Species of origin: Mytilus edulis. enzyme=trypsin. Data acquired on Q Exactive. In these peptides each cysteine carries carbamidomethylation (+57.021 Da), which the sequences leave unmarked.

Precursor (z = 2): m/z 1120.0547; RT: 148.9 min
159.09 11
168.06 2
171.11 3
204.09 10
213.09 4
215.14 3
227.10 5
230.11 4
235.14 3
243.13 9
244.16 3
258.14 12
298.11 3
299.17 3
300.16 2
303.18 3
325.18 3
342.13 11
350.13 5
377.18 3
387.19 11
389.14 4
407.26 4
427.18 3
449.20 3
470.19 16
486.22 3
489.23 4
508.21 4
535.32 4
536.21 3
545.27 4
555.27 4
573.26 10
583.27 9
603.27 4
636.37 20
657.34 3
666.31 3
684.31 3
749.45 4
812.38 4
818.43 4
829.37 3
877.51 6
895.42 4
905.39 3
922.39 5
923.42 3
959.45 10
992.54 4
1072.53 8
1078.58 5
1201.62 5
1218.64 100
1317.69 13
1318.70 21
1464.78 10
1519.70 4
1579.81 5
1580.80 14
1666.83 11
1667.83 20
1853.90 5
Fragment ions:
m/z 407.26: y3+ +FLK
m/z 535.32: y4+ +Q
m/z 636.37: y5+ +T
m/z 749.45: y6+ +I
m/z 877.51: y7+ +Q
m/z 992.54: y8+ +D
m/z 1218.64: y10+ +PE
m/z 1317.69: y11+ +V
m/z 1464.78: y12+ +F
m/z 1579.81: y13+ +D
m/z 1666.83: y14+ +S
m/z 258.14: b3+ +SGL
m/z 387.19: b4+ +E
m/z 573.26: b5+ +W
m/z 922.39: b8+ +SDF
m/z 1201.62: y10-NH3+
m/z 171.11: int. GL
m/z 215.14: int. IT
m/z 227.10: int. PE
m/z 230.11: int. TQ
m/z 243.13: int. LE
m/z 300.16: int. GLE
m/z 342.13: int. PED
m/z 350.13: int. SDF
m/z 377.18: int. TQF
m/z 389.14: int. WSD
m/z 449.20: int. SDFV
m/z 470.19: int. PEDQ
m/z 536.21: int. WSDF
m/z 583.27: int. PEDQI
m/z 684.31: int. PEDQIT
m/z 159.09: imm. W
m/z 1667.83: y14+ isotope
What it could be:
1) SGLEWSDFVPEDQITQFLK (99%)
Chemical formula: C103H151N23O33; Mass error: +4.6 ppm; Explained intensity: 69%; Cleavages seen: 13 of 18; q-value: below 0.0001; Neutral mass: 2238.095 Da